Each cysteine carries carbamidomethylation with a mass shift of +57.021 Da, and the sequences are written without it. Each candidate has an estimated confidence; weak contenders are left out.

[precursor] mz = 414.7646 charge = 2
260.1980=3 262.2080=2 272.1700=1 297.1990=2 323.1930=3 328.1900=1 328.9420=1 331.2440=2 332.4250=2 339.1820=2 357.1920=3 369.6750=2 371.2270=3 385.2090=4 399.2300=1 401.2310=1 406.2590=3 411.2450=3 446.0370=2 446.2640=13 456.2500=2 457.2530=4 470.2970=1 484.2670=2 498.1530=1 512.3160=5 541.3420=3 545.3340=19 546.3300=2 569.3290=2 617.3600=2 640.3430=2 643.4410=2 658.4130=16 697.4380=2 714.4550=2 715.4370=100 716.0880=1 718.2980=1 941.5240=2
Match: LGLVDALK
Reliability: 99%
PTMs: none
Calculated mass: 827.5117 Da
Explained intensity: 70%
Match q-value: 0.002
Taxon: Phytophthora nicotianae
Measured neutral mass: 827.515 Da
Order taken from the database: D5-A6, L7-K8
Peak labels: 260.1980 -> y2 | 328.1900 -> LVD internal | 385.2090 -> GLVD internal | 446.2640 -> y4 | 545.3340 -> y5 | 569.3290 -> b6 | 658.4130 -> y6 | 697.4380 -> y7-18 | 715.4370 -> y7

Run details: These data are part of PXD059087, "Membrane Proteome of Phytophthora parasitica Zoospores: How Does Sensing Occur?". Taxonomy: Phytophthora nicotianae. Sample details: material: zoospore flagella membrane fraction; time: zoospore stage; medium: V8 liquid medium, then 2% water agar for 7 days, zoospores released in water; extract: membrane-enriched (Mem-PER), SDS-PAGE gel band in-gel tryptic digest. Digestion: trypsin. Mass spectrometer used: timsTOF Pro.